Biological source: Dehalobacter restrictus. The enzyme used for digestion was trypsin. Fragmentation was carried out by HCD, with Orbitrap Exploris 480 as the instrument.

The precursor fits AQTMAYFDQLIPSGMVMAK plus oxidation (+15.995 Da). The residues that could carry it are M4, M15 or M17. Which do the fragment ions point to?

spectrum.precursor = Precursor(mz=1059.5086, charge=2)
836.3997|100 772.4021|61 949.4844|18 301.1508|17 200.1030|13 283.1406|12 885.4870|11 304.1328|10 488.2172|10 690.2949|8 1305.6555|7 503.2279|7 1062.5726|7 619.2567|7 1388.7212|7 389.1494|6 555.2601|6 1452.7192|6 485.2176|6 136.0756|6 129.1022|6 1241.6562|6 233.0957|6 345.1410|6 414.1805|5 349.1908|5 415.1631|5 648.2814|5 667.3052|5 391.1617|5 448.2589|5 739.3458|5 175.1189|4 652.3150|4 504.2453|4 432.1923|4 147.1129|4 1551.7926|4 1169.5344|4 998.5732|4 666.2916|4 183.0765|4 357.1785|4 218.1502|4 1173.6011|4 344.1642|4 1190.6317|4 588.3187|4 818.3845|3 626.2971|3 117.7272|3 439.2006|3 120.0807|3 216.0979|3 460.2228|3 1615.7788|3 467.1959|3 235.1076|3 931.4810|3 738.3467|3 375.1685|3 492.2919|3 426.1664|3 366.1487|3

Site = M15; peptide = AQTMAYFDQLIPSGM(ox)VMAK. The assignment to M15 agrees with y3 at 349.1908 and y4 at 448.2589, while the assignment to M17 does not. M15 accounts for y8 at 836.3997, y9 at 949.4844 and y12 at 1305.6555, which M4 cannot do.

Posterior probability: 0.99
Assignments:
mz,ion
120.0807,Imm-F
129.1022,y1-18
136.0756,Imm-Y
147.1129,y1
183.0765,b2-17
200.1030,b2
218.1502,y2
233.0957,int. TM
235.1076,int. AY
283.1406,b3-18
301.1508,b3
304.1328,int. TMA
349.1908,y3
357.1785,int. DQL
366.1487,int. MAY
389.1494,int. PSGM(ox)
391.1617,int. FDQ
414.1805,b4-18
415.1631,b4-17
426.1664,int. YFD
432.1923,b4
448.2589,y4
467.1959,int. TMAY
485.2176,b5-18
488.2172,int. PSGM(ox)V
503.2279,b5
504.2453,int. FDQL
588.3187,y6-64
619.2567,int. PSGM(ox)VM
648.2814,b6-18
652.3150,y6
666.2916,b6
739.3458,y7
772.4021,y8-64
818.3845,y8-18
836.3997,y8
885.4870,y9-64
931.4810,y9-18
949.4844,y9
998.5732,y10-64
1062.5726,y10
1169.5344,b10
1173.6011,y11-17
1190.6317,y11
1241.6562,y12-64
1305.6555,y12
1388.7212,y13-64
1452.7192,y13
1551.7926,y14-64
1615.7788,y14